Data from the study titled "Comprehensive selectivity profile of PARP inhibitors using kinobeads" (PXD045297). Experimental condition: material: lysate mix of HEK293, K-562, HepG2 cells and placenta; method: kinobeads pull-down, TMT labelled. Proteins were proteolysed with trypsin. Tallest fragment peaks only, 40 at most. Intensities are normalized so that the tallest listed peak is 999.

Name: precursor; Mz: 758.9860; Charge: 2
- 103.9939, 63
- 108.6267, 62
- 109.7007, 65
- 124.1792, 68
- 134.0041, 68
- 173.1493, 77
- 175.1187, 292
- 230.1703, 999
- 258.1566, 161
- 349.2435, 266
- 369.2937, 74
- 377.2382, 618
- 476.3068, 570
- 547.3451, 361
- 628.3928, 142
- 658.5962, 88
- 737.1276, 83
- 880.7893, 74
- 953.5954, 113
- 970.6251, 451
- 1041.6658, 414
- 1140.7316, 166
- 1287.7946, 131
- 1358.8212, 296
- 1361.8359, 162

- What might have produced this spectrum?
  (+229.16)-FVAPEVLK(+229.16)R
Posterior probability: 0.98

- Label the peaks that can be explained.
  175.1187 = y1, 970.6251 = y6, 1041.6658 = y7, 1140.7316 = y8, 377.2382 = b1, 476.3068 = b2, 547.3451 = b3, 953.5954 = y6-NH3, 349.2435 = a1, 230.1703 = whole tag

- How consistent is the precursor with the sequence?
  The m/z should be 758.9844 in theory, so the error is +2.1 ppm.

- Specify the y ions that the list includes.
  y1, y6, y7 and y8.